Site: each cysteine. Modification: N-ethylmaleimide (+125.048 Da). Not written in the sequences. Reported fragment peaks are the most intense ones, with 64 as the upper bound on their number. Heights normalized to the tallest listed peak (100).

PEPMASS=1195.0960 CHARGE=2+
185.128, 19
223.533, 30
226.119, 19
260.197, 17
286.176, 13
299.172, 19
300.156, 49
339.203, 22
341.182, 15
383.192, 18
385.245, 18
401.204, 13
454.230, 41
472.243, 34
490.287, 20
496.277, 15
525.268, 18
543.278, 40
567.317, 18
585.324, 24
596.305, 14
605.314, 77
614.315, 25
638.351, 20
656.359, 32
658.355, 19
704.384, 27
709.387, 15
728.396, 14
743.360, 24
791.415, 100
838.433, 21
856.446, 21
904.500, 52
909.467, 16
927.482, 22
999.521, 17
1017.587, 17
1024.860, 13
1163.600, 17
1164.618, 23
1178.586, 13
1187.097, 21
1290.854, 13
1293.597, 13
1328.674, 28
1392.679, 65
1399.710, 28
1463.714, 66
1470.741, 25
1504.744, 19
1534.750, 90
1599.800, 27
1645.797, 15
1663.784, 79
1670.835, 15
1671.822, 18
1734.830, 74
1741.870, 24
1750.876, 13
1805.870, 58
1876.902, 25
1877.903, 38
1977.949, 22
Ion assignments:
- 260.20: y2 +IK
- 490.29: y4 +ET
- 605.31: y5 +D
- 704.38: y6 +V
- 791.42: y7 +S
- 904.50: y8 +L
- 1017.59: y9 +I
- 1164.62: y10 +M[+15.9949]
- 1392.68: y11 +C
- 1463.71: y12 +A
- 1534.75: y13 +A
- 1663.78: y14 +E
- 1734.83: y15 +A
- 1805.87: y16 +A
- 1876.90: y17 +A
- 1977.95: y18 +T
- 299.17: b3 +INA
- 1328.67: y11-64
- 1399.71: y12-64
- 1599.80: y14-64
- 1645.80: y14-18
- 1670.84: y15-64
- 1741.87: y16-64
- 496.28: b5-17
- 567.32: b6-17
- 638.35: b7-17
- 709.39: b8-17
- 838.43: b9-17
- 909.47: b10-17
- 185.13: internal AL
- 286.18: internal ALT
- 1877.90: y17 13C
Proposed peptide: INALTAAAEAACM[+15.9949]ILSVDETIK
Conf.: 90%
Alternatives: nothing close
Precursor error: -5.9 ppm
Matched intensity: 62%
Protein: T-complex protein 1 subunit eta (CCT7, Q9VHL2)
Position in protein: 499-520
Taxon: Drosophila melanogaster
Measured neutral mass: 2388.177 Da
Residues whose order the peaks leave open: I1-A3, E19-T20, I21-K22

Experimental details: Species sampled: Drosophila melanogaster. Sample conditions: strain: S2R+; material: cells; silac mix: Hakai knockdown (heavy) vs lacZ control knockdown (light), forward. Digestion of the proteins employed trypsin. The spectra come from Q Exactive Plus, and fragmentation was by HCD.